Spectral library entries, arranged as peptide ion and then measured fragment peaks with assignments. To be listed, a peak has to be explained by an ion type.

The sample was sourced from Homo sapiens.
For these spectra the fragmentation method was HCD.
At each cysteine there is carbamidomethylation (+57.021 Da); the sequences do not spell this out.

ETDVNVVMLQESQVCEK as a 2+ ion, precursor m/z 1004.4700
147.113 16 y1
186.124 18 int(VN-CO)
213.087 19 b2-H2O
214.119 31 int(VN)
216.098 22 int(SQ)
228.134 18 int(QV)
258.110 22 int(QE)
328.115 82 b3-H2O
346.123 37 b3
427.182 42 b4-H2O
436.186 92 y3
535.251 94 y4
541.227 42 b5-H2O
640.295 40 b6-H2O
750.338 41 y6
1007.446 35 y8
1120.514 42 y9
1251.570 100 y10
1350.643 94 y11
Reliability: confident

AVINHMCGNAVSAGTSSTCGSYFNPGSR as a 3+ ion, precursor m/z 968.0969
133.043 2 immonium C(cam)
143.118 6 a2
159.077 9 int(SA)
171.113 6 b2
175.120 6 y1
216.099 4 int(SAG)
262.152 5 y2
305.093 2 int(CGS)
319.173 2 y3
399.200 9 y4-NH3
416.226 100 y4
499.222 11 b9++
507.306 4 a5
513.240 2 y5-NH3
530.269 41 y5
534.740 24 b10++
535.299 6 b5
584.276 6 b11++
618.785 7 b12-H2O++
627.790 5 b12++
666.339 14 b6
677.337 37 y6
826.372 9 b7
840.402 27 y7
883.398 2 b8
927.433 18 y8
984.454 53 y9
997.436 21 b9
1040.475 2 a10
1068.473 49 b10
1139.541 4 a11
1144.484 42 y10
1150.508 3 b11-NH3
1167.540 47 b11
1236.570 10 b12-H2O
1245.535 26 y11
1254.574 9 b12
1307.596 7 b13-H2O
1308.592 8 b13-NH3
1325.616 9 b13
1326.619 10 b13 isotope
1332.565 28 y12
1382.630 7 b14
1419.595 21 y13
1465.673 4 b15-H2O
1520.643 6 y14
1577.672 11 y15
1735.745 8 y17
Reliability: confident

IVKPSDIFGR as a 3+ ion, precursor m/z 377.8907
120.081 21 immonium F
157.098 2 int(PS-CO)
158.093 2 y1-NH3
175.120 9 y1
185.094 2 int(PS)
185.166 21 a2
190.109 6 y3++
211.145 1 b4-NH3++
213.161 8 b2
215.115 4 y2-NH3
226.156 3 int(KP)
228.172 14 int(VK)
232.142 20 y2
300.121 5 int(PSD)
320.689 4 b6++
341.256 2 b3
362.184 3 y3-NH3
387.203 1 y7-H2O++
396.208 34 y7++
413.205 5 int(PSDI)
428.216 12 int(KPSD)
451.251 6 y8-H2O++
451.742 5 y8-NH3++
460.256 40 y8++
492.296 13 y4
509.790 7 y9++
607.323 6 y5
612.374 2 a6
622.358 2 b6-H2O
640.371 25 b6
694.356 11 y6
753.457 3 b7
773.401 5 y7-H2O
791.410 100 y7
Reliability: confident